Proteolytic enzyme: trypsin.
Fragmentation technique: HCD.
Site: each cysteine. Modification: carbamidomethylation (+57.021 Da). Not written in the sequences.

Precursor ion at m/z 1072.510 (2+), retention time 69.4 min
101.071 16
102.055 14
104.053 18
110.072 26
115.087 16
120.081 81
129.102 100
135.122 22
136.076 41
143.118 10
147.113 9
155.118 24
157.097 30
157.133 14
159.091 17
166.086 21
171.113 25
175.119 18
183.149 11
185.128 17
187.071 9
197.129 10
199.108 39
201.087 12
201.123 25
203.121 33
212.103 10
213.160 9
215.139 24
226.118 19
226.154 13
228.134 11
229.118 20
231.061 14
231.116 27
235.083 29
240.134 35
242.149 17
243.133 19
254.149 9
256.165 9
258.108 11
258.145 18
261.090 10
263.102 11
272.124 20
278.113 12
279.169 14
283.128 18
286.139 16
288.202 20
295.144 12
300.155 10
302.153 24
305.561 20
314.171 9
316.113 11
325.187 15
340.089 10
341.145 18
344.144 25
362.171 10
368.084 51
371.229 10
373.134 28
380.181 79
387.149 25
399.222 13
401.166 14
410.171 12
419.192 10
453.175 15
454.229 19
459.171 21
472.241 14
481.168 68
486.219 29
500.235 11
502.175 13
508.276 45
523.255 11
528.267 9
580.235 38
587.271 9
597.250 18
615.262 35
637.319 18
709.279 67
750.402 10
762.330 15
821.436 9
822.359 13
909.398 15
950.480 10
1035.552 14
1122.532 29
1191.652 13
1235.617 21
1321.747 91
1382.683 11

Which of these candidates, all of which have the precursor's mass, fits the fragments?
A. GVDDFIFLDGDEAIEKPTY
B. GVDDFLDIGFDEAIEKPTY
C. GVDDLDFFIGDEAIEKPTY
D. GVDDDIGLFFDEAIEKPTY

GVDDLDFFIGDEAIEKPTY, choice C. The counts of b and y ions that match are 11 for A, 12 for B, 17 for C and 12 for D.

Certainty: 99%
Annotated peaks: 102.055 (imm. E), 120.081 (imm. F), 129.102 (a2), 136.076 (imm. Y), 157.097 (b2), 272.124 (b3), 283.128 (y2), 286.139 (int IGD), 314.171 (int EAI), 316.113 (int DEA), 344.144 (int DDL), 362.171 (y3-18), 371.229 (int IEK), 373.134 (int GDEA), 380.181 (y3), 387.149 (b4), 410.171 (int DFF), 459.171 (int DDLD), 472.241 (a5), 500.235 (b5), 508.276 (y4), 523.255 (int LDFF), 587.271 (a6), 597.250 (b6-18), 615.262 (b6), 637.319 (y5), 750.402 (y6), 762.330 (b7), 821.436 (y7), 909.398 (b8), 950.480 (y8), 1122.532 (y10), 1235.617 (y11), 1382.683 (y12)